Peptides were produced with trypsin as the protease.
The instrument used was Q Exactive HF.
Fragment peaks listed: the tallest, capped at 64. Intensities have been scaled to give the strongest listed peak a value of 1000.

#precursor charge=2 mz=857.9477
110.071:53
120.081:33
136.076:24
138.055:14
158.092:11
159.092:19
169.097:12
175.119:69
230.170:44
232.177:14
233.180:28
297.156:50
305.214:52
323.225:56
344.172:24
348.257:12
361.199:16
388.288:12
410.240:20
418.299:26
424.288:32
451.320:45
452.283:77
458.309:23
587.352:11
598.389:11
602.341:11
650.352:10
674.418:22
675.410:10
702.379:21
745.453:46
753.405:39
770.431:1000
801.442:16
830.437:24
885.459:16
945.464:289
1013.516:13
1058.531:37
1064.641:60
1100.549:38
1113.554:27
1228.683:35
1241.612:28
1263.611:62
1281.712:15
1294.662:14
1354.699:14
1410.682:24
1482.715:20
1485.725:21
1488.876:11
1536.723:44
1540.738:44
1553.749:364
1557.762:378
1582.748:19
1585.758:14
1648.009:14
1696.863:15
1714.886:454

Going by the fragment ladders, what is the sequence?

The neutral mass calculated from the precursor m/z 857.9477 and charge 2+ is 1713.881 Da.

y ladder from the C-terminus, baseline water + proton = 19.018:
y1 175.119: +156.101 = R
y2 361.199: +186.080 = W
y4 602.341: +241.142 = a gap consistent with L/I + Q
y6 770.431: +168.090 = a gap consistent with A + P
y7 885.459: +115.028 = D
y8 1013.516: +128.057 = Q
y9 1100.549: +87.033 = S
y10 1263.611: +163.062 = Y
Final y -> MH+: 451.28 = F with the terminal +304.21

b series, N-terminal residue first, counted from a proton (1.007):
b1 452.283: +451.276 = F with the terminal +304.21
b3 702.379: +250.096 = a gap consistent with S + Y
b4 830.437: +128.058 = Q
b5 945.464: +115.027 = D
b7 1113.554: +168.090 = a gap consistent with A + P
b8 1241.612: +128.058 = Q
b9 1354.699: +113.087 = L/I
From the last b ion up to MH+ less water: 342.18 = a gap consistent with R + W

These singly charged ions give only part of the sequence: [+304.2071]-FYSQD<gap 168.090>QLWR. Read L as L or I.

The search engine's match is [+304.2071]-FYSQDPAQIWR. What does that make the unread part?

Gap 168.090 -> PA (168.090)
Total: 1713.880 Da calculated, 1713.881 Da from the precursor.

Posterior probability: 99%
Assigned peaks: 120.081 = imm(F); 136.076 = imm(Y); 158.092 = y1-NH3; 159.092 = imm(W); 169.097 = internal PA; 175.119 = y1; 297.156 = internal PAQ; 305.214 = whole tag; 344.172 = y2-NH3; 361.199 = y2; 410.240 = internal PAQI; 424.288 = a1; 452.283 = b1; 587.352 = a2; 602.341 = y4; 702.379 = b3; 753.405 = y6-NH3; 770.431 = y6; 830.437 = b4; 885.459 = y7; 945.464 = b5; 1013.516 = y8; 1100.549 = y9; 1113.554 = b7; 1241.612 = b8; 1263.611 = y10; 1354.699 = b9; 1714.886 = precursor